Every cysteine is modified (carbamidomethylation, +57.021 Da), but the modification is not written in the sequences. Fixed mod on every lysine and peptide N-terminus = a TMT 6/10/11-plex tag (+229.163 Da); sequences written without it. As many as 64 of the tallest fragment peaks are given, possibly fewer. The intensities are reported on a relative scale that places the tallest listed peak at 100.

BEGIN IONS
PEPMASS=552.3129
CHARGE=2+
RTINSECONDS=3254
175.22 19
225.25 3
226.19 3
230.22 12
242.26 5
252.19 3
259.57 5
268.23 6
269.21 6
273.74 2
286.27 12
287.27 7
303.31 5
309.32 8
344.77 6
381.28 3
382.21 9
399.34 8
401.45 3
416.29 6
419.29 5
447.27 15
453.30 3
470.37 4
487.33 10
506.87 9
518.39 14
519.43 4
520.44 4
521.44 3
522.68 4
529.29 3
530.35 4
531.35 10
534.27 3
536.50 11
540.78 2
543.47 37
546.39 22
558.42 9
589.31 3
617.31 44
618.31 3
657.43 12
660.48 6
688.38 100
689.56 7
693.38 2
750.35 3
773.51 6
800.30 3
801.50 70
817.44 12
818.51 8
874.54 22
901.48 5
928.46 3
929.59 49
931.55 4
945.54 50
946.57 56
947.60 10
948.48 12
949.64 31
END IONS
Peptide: GCVAALQR (prob. 99%)
Modifications: only the fixed ones | Formula: C43[13C]4H83N14[15N]O13S | Precursor mass error: -0.7 ppm | Share of listed intensity explained: 59% | Taxon: Paratrimastix pyriformis | Measured neutral mass: 1102.611 Da | Residues whose order the peaks leave open: none
Peak labels: 175.22 y1; 303.31 y2; 416.29 y3; 487.33 y4; 558.42 y5; 657.43 y6; 817.44 y7; 287.27 b1; 447.27 b2; 546.39 b3; 617.31 b4; 688.38 b5; 801.50 b6; 929.59 b7; 286.27 y2-NH3; 399.34 y3-NH3; 470.37 y4-NH3; 419.29 a2; 518.39 a3; 773.51 a6; 543.47 precursor-H2O 2+; 618.31 b4 isotope; 689.56 b5 isotope; 818.51 y7 isotope

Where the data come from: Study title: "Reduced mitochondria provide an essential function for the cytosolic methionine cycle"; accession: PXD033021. The sample derives from Paratrimastix pyriformis. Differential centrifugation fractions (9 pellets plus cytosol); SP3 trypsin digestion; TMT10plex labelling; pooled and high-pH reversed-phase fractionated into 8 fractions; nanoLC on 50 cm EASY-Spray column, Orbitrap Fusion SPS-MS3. Experimental condition: material: cells; tmt channels: differential centrifugation subcellular fractions (LOPIT). Enzymatic digestion was performed using trypsin. Fragmentation by CID; spectra measured on Orbitrap Fusion. The fragment scans are low resolution (about ±0.5 m/z).